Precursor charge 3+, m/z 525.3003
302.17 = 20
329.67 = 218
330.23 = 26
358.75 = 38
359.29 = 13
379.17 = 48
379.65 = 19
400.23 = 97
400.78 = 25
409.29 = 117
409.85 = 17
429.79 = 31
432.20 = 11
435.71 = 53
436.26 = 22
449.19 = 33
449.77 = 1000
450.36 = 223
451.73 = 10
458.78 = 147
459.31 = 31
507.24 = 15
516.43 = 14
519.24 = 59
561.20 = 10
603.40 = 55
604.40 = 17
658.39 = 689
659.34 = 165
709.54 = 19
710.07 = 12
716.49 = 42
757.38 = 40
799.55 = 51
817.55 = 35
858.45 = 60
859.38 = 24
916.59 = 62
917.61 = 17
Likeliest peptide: [TMTpro]-INALTVPEEQR (high)
Modifications: a TMTpro tag on the N-terminus
Formula: C62[13C]7H117N17[15N]2O22
Calculated monoisotopic mass: 1572.8796 Da
Precursor error: -0.3 ppm
Matched intensity: 81%
Bond coverage: 4 of 10
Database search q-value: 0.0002
Protein: Antibiotic biosynthesis monooxygenase (KY5_2409, A0A291Q7H1)
Residues: 6-16
Order taken from the database: I1-A3, P7-R11
Explained peaks: y5^2 (329.67), y6^2 (379.17), b5-H2O^2 (400.23), b5^2 (409.29), y7^2 (429.79), b6-H2O^2 (449.77), b6^2 (458.78), b3 (603.40), b3 M+1 (604.40), y5 (658.39), y5 M+1 (659.34), b4 (716.49), y6 (757.38), b5-H2O (799.55), b5 (817.55), y7 (858.45), y7 M+1 (859.38), b6 (916.59), b6 M+1 (917.61)

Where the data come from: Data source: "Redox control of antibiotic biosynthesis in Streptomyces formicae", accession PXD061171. Sample organism: Streptomyces formicae. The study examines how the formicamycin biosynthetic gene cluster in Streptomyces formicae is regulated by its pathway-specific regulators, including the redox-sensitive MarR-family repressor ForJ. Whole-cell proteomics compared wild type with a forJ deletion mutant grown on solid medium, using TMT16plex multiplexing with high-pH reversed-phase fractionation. Conditions of this sample: material: whole-cell biomass; medium: SFM agar; time: 5 days growth. Digested with trypsin. The measurements used Orbitrap Eclipse as the mass spectrometer and CID for fragmentation. Expect fragment mass errors of up to 0.5 m/z.